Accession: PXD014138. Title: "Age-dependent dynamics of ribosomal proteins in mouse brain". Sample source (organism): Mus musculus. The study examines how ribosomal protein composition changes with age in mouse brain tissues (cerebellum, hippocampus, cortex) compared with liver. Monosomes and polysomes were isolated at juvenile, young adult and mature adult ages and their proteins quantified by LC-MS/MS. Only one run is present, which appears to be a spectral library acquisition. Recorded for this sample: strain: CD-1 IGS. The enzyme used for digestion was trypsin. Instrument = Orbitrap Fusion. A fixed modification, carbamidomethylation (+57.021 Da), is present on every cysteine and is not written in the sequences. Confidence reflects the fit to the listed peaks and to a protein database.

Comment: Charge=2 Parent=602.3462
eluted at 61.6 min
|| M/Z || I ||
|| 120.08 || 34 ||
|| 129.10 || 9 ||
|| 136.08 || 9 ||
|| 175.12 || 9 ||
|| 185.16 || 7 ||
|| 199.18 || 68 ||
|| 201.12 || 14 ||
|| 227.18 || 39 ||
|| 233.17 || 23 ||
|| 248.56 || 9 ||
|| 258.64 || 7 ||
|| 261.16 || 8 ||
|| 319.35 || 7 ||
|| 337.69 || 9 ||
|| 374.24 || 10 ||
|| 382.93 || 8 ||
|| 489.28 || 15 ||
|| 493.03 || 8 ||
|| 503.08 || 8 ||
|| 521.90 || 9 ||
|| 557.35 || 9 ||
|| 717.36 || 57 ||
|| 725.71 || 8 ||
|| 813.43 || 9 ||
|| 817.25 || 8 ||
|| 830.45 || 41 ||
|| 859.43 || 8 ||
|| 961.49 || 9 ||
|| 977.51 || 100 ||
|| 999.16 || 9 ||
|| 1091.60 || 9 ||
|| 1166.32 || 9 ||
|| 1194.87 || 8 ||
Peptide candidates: {"IIFLNNSGGLR": 0.99}
Modifications: none
Theoretical neutral mass: 1202.6772 Da
Mass error: +0.6 ppm
Intensity explained: 68%
Bonds covered: 5 of 10
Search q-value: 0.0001
Protein: N-acetylglutamate synthase, mitochondrial (Nags, Q8R4H7)
Residues: 283-293
Species: Mus musculus
Residues the ladder does not order: S7-L10
Ion assignments: 120.08 -> F immonium; 175.12 -> y1; 199.18 -> a2; 227.18 -> b2; 233.17 -> int. IF-CO; 261.16 -> int. IF; 374.24 -> b3; 489.28 -> y5; 717.36 -> y7; 830.45 -> y8; 977.51 -> y9